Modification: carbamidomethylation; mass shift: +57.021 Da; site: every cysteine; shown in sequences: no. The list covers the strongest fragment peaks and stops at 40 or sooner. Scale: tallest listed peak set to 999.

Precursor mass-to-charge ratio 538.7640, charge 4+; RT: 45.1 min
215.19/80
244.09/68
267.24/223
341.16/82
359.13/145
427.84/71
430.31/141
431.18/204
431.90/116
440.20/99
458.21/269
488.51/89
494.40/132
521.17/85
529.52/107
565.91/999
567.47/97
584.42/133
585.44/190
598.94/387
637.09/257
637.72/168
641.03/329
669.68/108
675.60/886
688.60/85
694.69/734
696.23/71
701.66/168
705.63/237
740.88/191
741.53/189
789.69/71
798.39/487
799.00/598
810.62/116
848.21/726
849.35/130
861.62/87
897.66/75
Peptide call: AGDDVVDAEFEEVKDSKGNK
Posterior probability: 0.99
Not ruled out: nothing close
Elemental formula: C90H142N24O37; Calculated mass: 2150.9968 Da; Error: +14.0 ppm; Intensity explained: 69%; Backbone bonds with an ion: 11 of 19; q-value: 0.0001; Observed mass: 2151.027 Da; Order taken from the database: E11-D15, S16-K20
Labelled peaks: 267.24 y5^2, 341.16 b4-18, 359.13 b4, 427.84 y11^3, 440.20 b5-18, 458.21 b5, 565.91 y15^3 or b11-18^2, 567.47 y10^2, 598.94 y16^3, 637.09 y17^3, 641.03 y11^2, 675.60 y18^3, 694.69 y19^3, 696.23 y12-18^2, 705.63 y12^2, 740.88 y13^2, 798.39 y14^2, 810.62 b15^2, 848.21 y15^2, 897.66 y16^2

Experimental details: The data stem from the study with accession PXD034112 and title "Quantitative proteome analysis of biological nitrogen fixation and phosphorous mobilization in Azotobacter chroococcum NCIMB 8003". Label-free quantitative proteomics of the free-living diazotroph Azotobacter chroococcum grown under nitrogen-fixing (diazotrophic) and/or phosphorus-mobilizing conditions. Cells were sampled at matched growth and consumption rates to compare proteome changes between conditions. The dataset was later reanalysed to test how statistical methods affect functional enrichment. Cells washed in phosphate buffer, sonicated, proteins precipitated with 2D Clean-Up kit, resuspended in urea buffer; label-free LC-MS/MS on Orbitrap Fusion. The sample: organism: Azotobacter chroococcum; strain: NCIMB 8003; material: cells. The protein sample was treated with trypsin for digestion. Instrument used: Orbitrap Fusion. Fragmentation used: CID. Fragment m/z values are accurate only to about 0.5.